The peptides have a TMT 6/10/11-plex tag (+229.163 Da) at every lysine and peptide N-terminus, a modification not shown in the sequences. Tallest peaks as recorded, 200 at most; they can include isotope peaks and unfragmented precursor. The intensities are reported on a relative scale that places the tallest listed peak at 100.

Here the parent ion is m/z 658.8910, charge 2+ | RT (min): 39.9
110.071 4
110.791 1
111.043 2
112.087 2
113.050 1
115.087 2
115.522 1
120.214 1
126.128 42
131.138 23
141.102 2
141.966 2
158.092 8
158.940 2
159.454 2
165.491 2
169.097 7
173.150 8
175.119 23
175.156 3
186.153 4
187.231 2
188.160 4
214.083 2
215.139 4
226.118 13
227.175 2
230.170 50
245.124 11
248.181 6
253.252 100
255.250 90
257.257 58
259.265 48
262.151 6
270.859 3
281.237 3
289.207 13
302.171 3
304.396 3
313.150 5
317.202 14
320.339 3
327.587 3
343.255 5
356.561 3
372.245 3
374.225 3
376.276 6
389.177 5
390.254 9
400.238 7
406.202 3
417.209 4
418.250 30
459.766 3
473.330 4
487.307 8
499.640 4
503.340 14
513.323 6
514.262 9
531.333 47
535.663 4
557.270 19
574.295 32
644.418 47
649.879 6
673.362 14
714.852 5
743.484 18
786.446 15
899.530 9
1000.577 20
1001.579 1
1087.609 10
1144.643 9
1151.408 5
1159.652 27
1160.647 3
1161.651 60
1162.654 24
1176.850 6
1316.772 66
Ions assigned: [(175.119, "y1 +R"), (262.151, "y2 +S"), (406.202, "y4 +GS"), (574.295, "y6 +PA"), (673.362, "y7 +V"), (786.446, "y8 +I"), (899.530, "y9 +I"), (1000.577, "y10 +T"), (317.202, "b1 +S"), (418.250, "b2 +T"), (531.333, "b3 +I"), (644.418, "b4 +I"), (743.484, "b5 +V"), (158.092, "y1-NH3"), (245.124, "y2-NH3"), (389.177, "y4-NH3"), (557.270, "y6-NH3"), (400.238, "b2-H2O"), (513.323, "b3-H2O"), (289.207, "a1"), (390.254, "a2"), (503.340, "a3"), (649.879, "precursor-H2O²⁺"), (1316.772, "precursor"), (226.118, "internal PAG"), (313.150, "internal PAGS"), (112.087, "imm R-NH3"), (230.170, "cleaved tag"), (126.128, "reporter"), (131.138, "reporter"), (1001.579, "y10 13C")]
Peptide: STIIVPAGSSR 99%
PTMs: only the fixed ones | Chemical formula: C54[13C]4H102N15[15N]O18 | Monoisotopic mass: 1315.7663 Da | Intensity explained: 50% | Bond coverage: 8 of 10 | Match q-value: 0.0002 | From protein: Adenylosuccinate synthetase 1 (KIW84_073435, A0A9D4ZXC8) | Species: Pisum sativum | Order not fixed by the main ion series: P6-A7, G8-S9

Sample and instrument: This one is from Lathyrus oleraceus subsp. oleraceus. enzyme=trypsin. Mass spectrometer: Q Exactive.